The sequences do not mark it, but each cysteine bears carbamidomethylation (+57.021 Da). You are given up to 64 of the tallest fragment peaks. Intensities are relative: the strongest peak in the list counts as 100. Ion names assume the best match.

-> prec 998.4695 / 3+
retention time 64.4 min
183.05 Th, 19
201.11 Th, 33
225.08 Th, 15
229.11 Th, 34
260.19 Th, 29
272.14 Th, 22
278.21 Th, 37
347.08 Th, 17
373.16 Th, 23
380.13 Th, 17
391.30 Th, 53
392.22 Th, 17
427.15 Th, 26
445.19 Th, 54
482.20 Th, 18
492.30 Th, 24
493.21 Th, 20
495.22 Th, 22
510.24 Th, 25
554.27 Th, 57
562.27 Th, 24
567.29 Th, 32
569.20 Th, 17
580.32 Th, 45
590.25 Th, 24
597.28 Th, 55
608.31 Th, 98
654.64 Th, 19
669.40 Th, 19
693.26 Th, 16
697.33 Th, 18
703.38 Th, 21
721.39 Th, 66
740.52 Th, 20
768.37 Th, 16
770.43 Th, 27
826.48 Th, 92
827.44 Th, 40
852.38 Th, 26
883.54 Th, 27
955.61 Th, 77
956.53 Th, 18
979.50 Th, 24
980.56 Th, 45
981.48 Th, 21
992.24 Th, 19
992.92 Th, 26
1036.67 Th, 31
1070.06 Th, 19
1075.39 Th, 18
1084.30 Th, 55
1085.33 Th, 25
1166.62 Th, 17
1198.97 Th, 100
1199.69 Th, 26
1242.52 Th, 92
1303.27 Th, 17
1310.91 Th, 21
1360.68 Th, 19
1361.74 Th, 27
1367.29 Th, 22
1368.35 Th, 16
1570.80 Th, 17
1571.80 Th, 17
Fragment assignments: no ion series assigned
Proposed peptides: unassigned

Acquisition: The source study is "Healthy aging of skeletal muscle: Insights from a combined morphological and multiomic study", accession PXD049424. Origin (species): Homo sapiens. Recorded for this sample: material: skeletal muscle biopsy; clinical group: healthy (no neuromuscular disorder); extract: whole tissue protein lysate, tryptic digest. The protease here was trypsin. Precursors were fragmented using HCD; instrument: Orbitrap Fusion Lumos. Fragments were measured at unit resolution, so match them within 0.5 m/z.